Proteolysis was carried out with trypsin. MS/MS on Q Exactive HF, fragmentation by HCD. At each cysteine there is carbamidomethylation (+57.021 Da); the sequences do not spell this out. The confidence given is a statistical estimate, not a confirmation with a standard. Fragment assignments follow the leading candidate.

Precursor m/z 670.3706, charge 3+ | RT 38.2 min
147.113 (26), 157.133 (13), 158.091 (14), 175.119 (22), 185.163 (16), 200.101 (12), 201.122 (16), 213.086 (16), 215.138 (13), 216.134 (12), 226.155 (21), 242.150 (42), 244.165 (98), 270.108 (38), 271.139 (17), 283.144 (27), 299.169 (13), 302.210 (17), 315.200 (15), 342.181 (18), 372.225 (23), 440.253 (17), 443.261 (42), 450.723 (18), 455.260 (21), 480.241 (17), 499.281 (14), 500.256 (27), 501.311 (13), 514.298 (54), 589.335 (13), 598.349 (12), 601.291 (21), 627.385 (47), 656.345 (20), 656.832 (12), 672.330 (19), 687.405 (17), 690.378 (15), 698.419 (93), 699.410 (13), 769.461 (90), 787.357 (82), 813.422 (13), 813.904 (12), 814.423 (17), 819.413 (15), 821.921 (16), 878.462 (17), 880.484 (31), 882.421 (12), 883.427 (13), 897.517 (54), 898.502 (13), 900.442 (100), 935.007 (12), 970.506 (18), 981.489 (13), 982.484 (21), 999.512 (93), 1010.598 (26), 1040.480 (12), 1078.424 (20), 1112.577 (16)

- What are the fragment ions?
  147.113,y1 +K
244.165,y2 +P
315.200,y3 +A
372.225,y4 +G
443.261,y5 +A
514.298,y6 +A
627.385,y7 +I
698.419,y8 +A
769.461,y9 +A
897.517,y10 +Q
1010.598,y11 +L
601.291,b6
672.330,b7 +A
787.357,b8 +D
900.442,b9 +I
450.723,b9++
999.512,b10 +V
500.256,b10++
1112.577,b11 +L
656.345,b13++ +QA
226.155,y2-H2O
880.484,y10-NH3
270.108,b3-H2O
882.421,b9-H2O
883.427,b9-NH3
981.489,b10-H2O
982.484,b10-NH3
200.101,internal QA
242.150,internal LQ
271.139,internal QAA

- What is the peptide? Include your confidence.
  DATNKAADIVLQAAIAAGAPK
Confidence in the match: 99%

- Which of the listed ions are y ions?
  y1, y2, y3, y4, y5, y6, y7, y8, y9, y10 and y11.

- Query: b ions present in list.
  b6, b7, b8, b9, b10, b11 and b13.

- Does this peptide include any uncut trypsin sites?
  Total missed: 1 (after K5).

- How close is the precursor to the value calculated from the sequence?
  With a calculated m/z of 670.3724, the error comes to -2.7 ppm.